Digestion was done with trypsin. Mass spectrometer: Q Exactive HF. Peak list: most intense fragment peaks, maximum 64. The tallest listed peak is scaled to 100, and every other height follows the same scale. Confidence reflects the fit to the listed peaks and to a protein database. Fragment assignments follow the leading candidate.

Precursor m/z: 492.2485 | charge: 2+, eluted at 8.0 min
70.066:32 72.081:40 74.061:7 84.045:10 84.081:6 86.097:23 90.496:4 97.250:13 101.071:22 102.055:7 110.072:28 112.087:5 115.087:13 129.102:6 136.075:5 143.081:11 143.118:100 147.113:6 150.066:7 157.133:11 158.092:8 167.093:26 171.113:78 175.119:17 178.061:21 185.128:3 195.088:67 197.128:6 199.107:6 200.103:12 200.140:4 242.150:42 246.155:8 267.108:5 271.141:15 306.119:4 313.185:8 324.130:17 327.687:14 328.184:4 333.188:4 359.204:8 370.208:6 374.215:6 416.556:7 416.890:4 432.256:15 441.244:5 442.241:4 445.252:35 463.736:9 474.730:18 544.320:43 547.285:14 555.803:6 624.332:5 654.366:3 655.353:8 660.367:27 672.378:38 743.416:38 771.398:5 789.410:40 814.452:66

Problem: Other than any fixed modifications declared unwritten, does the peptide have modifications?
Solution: Nope.

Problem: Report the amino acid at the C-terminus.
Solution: Arginine, written R.

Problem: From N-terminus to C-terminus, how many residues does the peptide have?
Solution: It has 9 residues.

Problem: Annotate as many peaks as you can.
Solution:
195.088,b2
789.410,y7
72.081,immonium V
110.072,immonium H
660.367,y6
167.093,a2
86.097,immonium L/I
175.119,y1
324.130,b3
432.256,y4
547.285,y5
84.045,immonium E-18
463.736,y8(2+)
158.092,y1-17
74.061,immonium T
102.055,immonium E
112.087,immonium R-17
771.398,y7-18
306.119,b3-18
333.188,y3
328.184,internal LDV

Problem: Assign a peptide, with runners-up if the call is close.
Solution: GHELDVTGR
Conf.: 0.99
Likely co-fragmented peptide: AVAAQVAQAR/2 at m/z 492.78, with b2 171.113, b3 242.150, y2 246.155, b4 313.185, y3 374.215, b5 441.244, y4 445.252, y5 544.320, y6 672.378, y7 743.416, y8 814.452